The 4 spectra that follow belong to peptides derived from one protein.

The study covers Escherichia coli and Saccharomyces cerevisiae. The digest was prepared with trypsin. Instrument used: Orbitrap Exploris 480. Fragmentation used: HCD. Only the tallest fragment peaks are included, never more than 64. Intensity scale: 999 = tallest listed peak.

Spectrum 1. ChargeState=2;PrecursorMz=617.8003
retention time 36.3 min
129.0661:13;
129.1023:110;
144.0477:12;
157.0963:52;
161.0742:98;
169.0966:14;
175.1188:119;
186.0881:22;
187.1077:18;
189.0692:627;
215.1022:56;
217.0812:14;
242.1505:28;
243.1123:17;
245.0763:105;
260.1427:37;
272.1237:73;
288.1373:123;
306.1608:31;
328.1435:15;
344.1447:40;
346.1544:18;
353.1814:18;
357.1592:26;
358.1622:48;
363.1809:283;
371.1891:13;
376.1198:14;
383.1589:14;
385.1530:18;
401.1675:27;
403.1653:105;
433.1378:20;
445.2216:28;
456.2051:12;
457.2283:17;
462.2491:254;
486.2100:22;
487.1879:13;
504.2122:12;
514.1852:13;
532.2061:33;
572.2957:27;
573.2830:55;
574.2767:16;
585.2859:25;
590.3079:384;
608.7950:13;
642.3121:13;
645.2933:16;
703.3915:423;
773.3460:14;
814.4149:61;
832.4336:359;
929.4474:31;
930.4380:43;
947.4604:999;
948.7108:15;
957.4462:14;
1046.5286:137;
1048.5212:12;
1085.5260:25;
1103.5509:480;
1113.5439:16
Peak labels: 129.10 (int(GV-CO)); 157.10 (int(GV)); 161.07 (a2); 175.12 (y1); 187.11 (int(VD-CO)); 189.07 (b2); 215.10 (int(VD)); 217.08 (int(DE-CO)); 242.15 (int(LQ)); 245.08 (int(DE)); 260.14 (a3); 272.12 (int(GVD)); 288.14 (b3); 306.16 (y2); 344.14 (int(VDE)); 346.15 (y3-NH3); 358.16 (int(DEL)); 363.18 (y3); 385.15 (b4-H2O); 401.17 (int(GVDE)); 403.17 (b4); 445.22 (y4-NH3); 457.23 (int(VDEL)); 462.25 (y4); 504.21 (a5); 532.21 (b5); 573.28 (y5-NH3); 590.31 (y5); 608.80 (parent-H2O++); 645.29 (b6); 703.39 (y6); 773.35 (b7); 832.43 (y7); 929.45 (b9); 930.44 (y8-NH3); 947.46 (y8); 1046.53 (y9); 1103.55 (y10)
Best match: MGVDELQVGMR (99%)

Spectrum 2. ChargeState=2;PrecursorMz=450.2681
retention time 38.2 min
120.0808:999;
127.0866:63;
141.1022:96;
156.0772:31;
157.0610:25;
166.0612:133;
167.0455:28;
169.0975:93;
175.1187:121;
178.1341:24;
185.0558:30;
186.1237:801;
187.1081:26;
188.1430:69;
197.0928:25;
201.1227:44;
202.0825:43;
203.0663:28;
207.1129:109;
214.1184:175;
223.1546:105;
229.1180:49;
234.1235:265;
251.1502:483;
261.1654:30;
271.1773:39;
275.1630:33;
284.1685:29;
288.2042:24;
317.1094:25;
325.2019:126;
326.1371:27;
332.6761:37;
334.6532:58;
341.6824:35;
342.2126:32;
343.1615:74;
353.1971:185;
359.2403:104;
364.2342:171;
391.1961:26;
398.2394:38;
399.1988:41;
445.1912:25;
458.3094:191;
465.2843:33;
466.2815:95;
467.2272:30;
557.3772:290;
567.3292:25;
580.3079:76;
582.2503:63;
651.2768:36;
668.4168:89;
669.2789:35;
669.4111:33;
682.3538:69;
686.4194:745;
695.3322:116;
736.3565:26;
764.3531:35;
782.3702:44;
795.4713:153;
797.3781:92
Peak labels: 175.12 (y1); 186.12 (a2); 197.09 (b2-NH3); 214.12 (b2); 271.18 (y2-NH3); 288.20 (y2); 326.14 (b3-NH3); 342.21 (y3-NH3); 343.16 (b3); 359.24 (y3); 458.31 (y4); 557.38 (y5); 686.42 (y6)
Best match: NVEVVAIR (99%)

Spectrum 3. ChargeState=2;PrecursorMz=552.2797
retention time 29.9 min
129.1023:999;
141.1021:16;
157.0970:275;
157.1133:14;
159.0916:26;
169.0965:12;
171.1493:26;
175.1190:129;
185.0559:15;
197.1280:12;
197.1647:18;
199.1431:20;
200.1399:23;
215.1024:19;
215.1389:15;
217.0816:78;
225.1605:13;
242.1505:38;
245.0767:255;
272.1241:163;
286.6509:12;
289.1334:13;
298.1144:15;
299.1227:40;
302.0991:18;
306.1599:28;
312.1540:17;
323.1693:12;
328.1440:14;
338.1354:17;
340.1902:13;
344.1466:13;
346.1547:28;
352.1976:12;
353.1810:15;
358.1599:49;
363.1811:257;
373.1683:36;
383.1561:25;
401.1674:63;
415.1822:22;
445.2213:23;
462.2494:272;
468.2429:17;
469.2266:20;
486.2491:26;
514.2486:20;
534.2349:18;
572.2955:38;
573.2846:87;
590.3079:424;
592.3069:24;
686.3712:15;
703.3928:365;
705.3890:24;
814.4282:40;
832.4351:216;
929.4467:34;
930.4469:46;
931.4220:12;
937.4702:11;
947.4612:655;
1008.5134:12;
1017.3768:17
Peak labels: 129.10 (a2); 157.10 (b2); 175.12 (y1); 215.10 (int(VD)); 217.08 (int(DE-CO)); 242.15 (int(LQ)); 245.08 (int(DE)); 272.12 (b3); 289.13 (y2-NH3); 306.16 (y2); 344.15 (int(VDE)); 346.15 (y3-NH3); 352.20 (y6++); 358.16 (int(DEL)); 363.18 (y3); 383.16 (b4-H2O); 401.17 (b4); 445.22 (y4-NH3); 462.25 (y4); 514.25 (b5); 573.28 (y5-NH3); 590.31 (y5); 686.37 (y6-NH3); 703.39 (y6); 814.43 (y7-H2O); 832.44 (y7); 929.45 (b9); 947.46 (y8)
Best match: GVDELQVGMR (99%)

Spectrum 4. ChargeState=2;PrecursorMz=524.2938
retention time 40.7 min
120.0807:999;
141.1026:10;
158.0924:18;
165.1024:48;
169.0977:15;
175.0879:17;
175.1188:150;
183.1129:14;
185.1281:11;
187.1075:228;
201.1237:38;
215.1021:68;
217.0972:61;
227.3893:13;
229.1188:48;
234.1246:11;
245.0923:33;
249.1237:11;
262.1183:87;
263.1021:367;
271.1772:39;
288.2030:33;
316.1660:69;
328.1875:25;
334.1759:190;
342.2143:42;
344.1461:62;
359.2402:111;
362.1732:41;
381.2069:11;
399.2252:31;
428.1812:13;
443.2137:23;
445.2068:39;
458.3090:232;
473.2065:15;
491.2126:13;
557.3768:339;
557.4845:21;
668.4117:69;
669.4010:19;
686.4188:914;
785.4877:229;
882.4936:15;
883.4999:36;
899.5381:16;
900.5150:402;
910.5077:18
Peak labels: 120.08 (immonium F); 158.09 (y1-NH3); 175.12 (y1); 185.13 (int(AI)); 187.11 (int(N(deam)V-CO)); 201.12 (int(VE-CO)); 215.10 (int(N(deam)V)); 229.12 (int(VE)); 245.09 (b2-H2O); 263.10 (b2); 271.18 (y2-NH3); 288.20 (y2); 328.19 (int(VEV)); 334.18 (a3); 342.21 (y3-NH3); 344.15 (int(N(deam)VE)); 359.24 (y3); 362.17 (b3); 399.23 (int(EVVA)); 443.21 (int(N(deam)VEV)); 458.31 (y4); 473.21 (b4-H2O); 491.21 (b4); 557.38 (y5); 668.41 (y6-H2O); 686.42 (y6); 785.49 (y7); 900.52 (y8)
Best match: FN(deam)VEVVAIR (99%)

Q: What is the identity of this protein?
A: FKBP-type peptidyl-prolyl cis-trans isomerase SlyD (slyD, P0A9L1, Escherichia coli).

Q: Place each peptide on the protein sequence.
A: MGVDELQVGMR (85-95), GVDELQVGMR (86-95), FNVEVVAIR (132-140), NVEVVAIR (133-140).

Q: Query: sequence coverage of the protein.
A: 10% of the sequence (20 out of 196 residues).